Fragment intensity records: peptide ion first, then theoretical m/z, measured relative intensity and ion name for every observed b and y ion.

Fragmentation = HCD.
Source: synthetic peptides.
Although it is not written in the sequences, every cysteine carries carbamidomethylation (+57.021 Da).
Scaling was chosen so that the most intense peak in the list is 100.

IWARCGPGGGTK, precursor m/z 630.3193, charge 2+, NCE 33
147.113 | 42 y1
248.160 | 18 y2
300.171 | 23 b2
305.182 | 11 y3
362.203 | 12 y4
371.208 | 3 b3
372.684 | 1 b6(2+)
419.225 | 6 y5
421.211 | 1 b7(2+)
445.219 | 4 y9(2+)
449.721 | 2 b8(2+)
478.232 | 3 b9(2+)
480.738 | 18 y10(2+)
506.743 | 4 b10(2+)
516.278 | 82 y6
527.309 | 13 b4
557.267 | 5 b11(2+)
573.299 | 11 y7
573.777 | 100 y11(2+)
687.340 | 6 b5
733.330 | 13 y8
744.361 | 16 b6
841.414 | 2 b7
889.431 | 12 y9
898.435 | 11 b8
955.457 | 15 b9
960.468 | 63 y10
1012.478 | 23 b10
1113.526 | 20 b11
1146.547 | 19 y11

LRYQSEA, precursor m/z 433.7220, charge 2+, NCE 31
219.098 | 5 y2
270.192 | 44 b2
281.161 | 7 b4(2+)
306.130 | 6 y3
324.677 | 11 b5(2+)
433.256 | 26 b3
561.314 | 100 b4
648.346 | 91 b5
753.353 | 5 y6
777.389 | 62 b6

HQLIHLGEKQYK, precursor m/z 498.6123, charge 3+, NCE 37
133.566 | 1 b2(2+)
147.113 | 31 y1
266.125 | 67 b2
310.176 | 23 y2
315.180 | 35 b5(2+)
371.722 | 2 b6(2+)
376.701 | 3 y6(2+)
379.209 | 69 b3
400.232 | 5 b7(2+)
433.243 | 6 y7(2+)
438.235 | 15 y3
464.754 | 5 b8(2+)
492.293 | 100 b4
501.772 | 14 y8(2+)
528.801 | 5 b9(2+)
558.314 | 1 y9(2+)
566.330 | 20 y4
592.830 | 2 b10(2+)
629.352 | 25 b5
674.362 | 2 b11(2+)
695.372 | 6 y5
742.436 | 1 b6
752.394 | 51 y6
865.478 | 22 y7
928.500 | 4 b8
1002.537 | 8 y8
1115.621 | 2 y9

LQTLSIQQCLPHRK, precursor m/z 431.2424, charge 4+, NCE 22
147.113 | 6 y1
242.150 | 16 b2
269.166 | 4 y4(2+)
303.214 | 2 y2
325.708 | 2 y5(2+)
343.198 | 11 b3
356.191 | 8 y8(3+)
393.885 | 8 y9(3+)
405.724 | 15 y6(2+)
456.282 | 6 b4
469.753 | 61 y7(2+)
533.782 | 100 y8(2+)
537.326 | 24 y4
543.314 | 30 b5
590.324 | 18 y9(2+)
633.840 | 12 y10(2+)
656.398 | 3 b6
810.440 | 3 y6

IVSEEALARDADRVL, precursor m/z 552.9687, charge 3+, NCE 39
132.102 | 2 y1
213.160 | 16 b2
231.170 | 3 y2
300.192 | 1 b3
387.271 | 24 y3
422.735 | 1 y7(2+)
458.254 | 3 y8(2+)
485.272 | 1 b9(2+)
502.298 | 1 y4
514.796 | 3 y9(2+)
550.315 | 17 y10(2+)
573.336 | 15 y5
614.836 | 18 y11(2+)
629.314 | 1 b6
679.357 | 8 y12(2+)
688.362 | 7 y6
713.868 | 3 b13(2+)
722.873 | 100 y13(2+)
763.402 | 4 b14(2+)
772.407 | 27 y14(2+)
969.536 | 1 b9

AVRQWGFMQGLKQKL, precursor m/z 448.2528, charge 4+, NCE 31
132.102 | 100 y1
171.113 | 37 b2
260.197 | 42 y2
272.176 | 14 y7(3+)
321.180 | 11 b5(2+)
327.214 | 45 b3
349.690 | 32 b6(2+)
383.886 | 12 y10(3+)
388.255 | 21 y3
407.761 | 21 y7(2+)
455.272 | 88 b4
473.281 | 87 y8(2+)
540.633 | 87 y13(3+)
546.815 | 56 y9(2+)
573.656 | 21 y14(3+)
575.326 | 88 y10(2+)
629.434 | 17 y5
668.366 | 12 y11(2+)
698.373 | 39 b6
814.515 | 29 y7
945.555 | 26 y8

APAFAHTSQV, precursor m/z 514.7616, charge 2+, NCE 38
118.086 | 15 y1
169.097 | 100 b2
240.134 | 13 b3
246.145 | 9 y2
333.177 | 4 y3
387.203 | 14 b4
434.225 | 3 y4
458.240 | 6 b5
479.243 | 6 y9(2+)
571.283 | 24 y5
595.299 | 8 b6
642.321 | 9 y6
696.346 | 5 b7
789.389 | 15 y7
860.426 | 28 y8
957.479 | 3 y9

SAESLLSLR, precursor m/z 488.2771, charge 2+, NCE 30
159.076 | 62 b2
175.119 | 14 y1
244.663 | 1 y4(2+)
288.119 | 17 b3
288.203 | 9 y2
301.205 | 2 y5(2+)
375.151 | 7 b4
375.235 | 57 y3
409.243 | 1 y7(2+)
488.319 | 97 y4
601.403 | 48 y5
688.435 | 100 y6
817.478 | 86 y7
888.515 | 3 y8

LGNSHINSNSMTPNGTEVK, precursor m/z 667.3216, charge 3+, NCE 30
147.113 | 8 y1
171.113 | 4 b2
246.181 | 8 y2
372.698 | 37 y7(2+)
423.222 | 4 y8(2+)
469.228 | 4 b9(2+)
509.247 | 4 b5
512.744 | 14 b10(2+)
532.258 | 3 y10(2+)
533.293 | 9 y5
578.264 | 3 b11(2+)
622.331 | 10 b6
647.336 | 12 y6
736.374 | 4 b7
744.389 | 100 y7
823.406 | 9 b8
845.436 | 37 y8
937.449 | 10 b9
976.477 | 9 y9
1024.481 | 19 b10
1063.509 | 3 y10
1155.521 | 4 b11

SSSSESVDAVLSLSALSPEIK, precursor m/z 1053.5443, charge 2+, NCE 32
147.113 | 4 y1
175.071 | 6 b2
260.197 | 21 y2
262.103 | 4 b3
349.135 | 4 b4
389.239 | 2 y3
478.178 | 8 b5
486.292 | 100 y4
565.210 | 7 b6
573.324 | 60 y5
664.278 | 6 b7
686.408 | 20 y6
757.445 | 22 y7
779.305 | 8 b8
844.477 | 41 y8
850.342 | 9 b9
949.411 | 11 b10
957.562 | 23 y9
1044.594 | 65 y10
1062.495 | 2 b11
1149.527 | 2 b12
1157.678 | 86 y11
1256.746 | 41 y12
1327.783 | 24 y13
1442.810 | 60 y14
1541.879 | 14 y15
1628.911 | 19 y16
1757.953 | 3 y17

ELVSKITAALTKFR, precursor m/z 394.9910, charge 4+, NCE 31
175.119 | 71 y1
276.169 | 17 y4(2+)
322.187 | 38 y2
332.711 | 22 y5(2+)
368.229 | 44 y6(2+)
383.577 | 42 y10(3+)
403.748 | 34 y7(2+)
412.587 | 69 y11(3+)
445.610 | 23 y12(3+)
450.282 | 40 y3
454.272 | 100 y8(2+)
510.814 | 80 y9(2+)
551.330 | 92 y4
574.861 | 17 y10(2+)
618.377 | 26 y11(2+)
664.414 | 50 y5
735.451 | 51 y6
806.488 | 47 y7
907.536 | 41 y8